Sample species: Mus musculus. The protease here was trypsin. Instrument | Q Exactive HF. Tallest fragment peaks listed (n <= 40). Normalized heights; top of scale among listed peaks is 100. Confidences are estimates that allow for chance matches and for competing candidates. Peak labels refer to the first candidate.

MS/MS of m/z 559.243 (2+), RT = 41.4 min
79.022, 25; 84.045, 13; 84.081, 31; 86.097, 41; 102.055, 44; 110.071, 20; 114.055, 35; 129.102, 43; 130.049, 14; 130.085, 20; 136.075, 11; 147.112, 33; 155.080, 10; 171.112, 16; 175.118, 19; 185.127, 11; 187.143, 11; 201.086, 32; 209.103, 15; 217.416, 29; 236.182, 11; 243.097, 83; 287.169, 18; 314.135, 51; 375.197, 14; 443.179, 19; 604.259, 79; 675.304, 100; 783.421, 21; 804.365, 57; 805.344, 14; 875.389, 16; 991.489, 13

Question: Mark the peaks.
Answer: y1+ +R 175.118 | y3+ +EA 375.197 | y6+ +GGD 604.259 | y7+ +A 675.304 | y8+ +E 804.365 | y9+ +A 875.389 | b1+ +(ac)-A 114.055 | b2+ +E 243.097 | b3+ +A 314.135 | b4+ +E 443.179 | EA internal 201.086 | immonium E-H2O 84.045 | immonium E 102.055

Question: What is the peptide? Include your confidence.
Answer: (ac)-AEAEAGGDEAR, very strong

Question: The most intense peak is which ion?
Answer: The identity of the m/z 675.304 peak is y7+: the last 7 residues (AGGDEAR), charge 1+.

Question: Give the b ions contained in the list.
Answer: b1, b2, b3 and b4.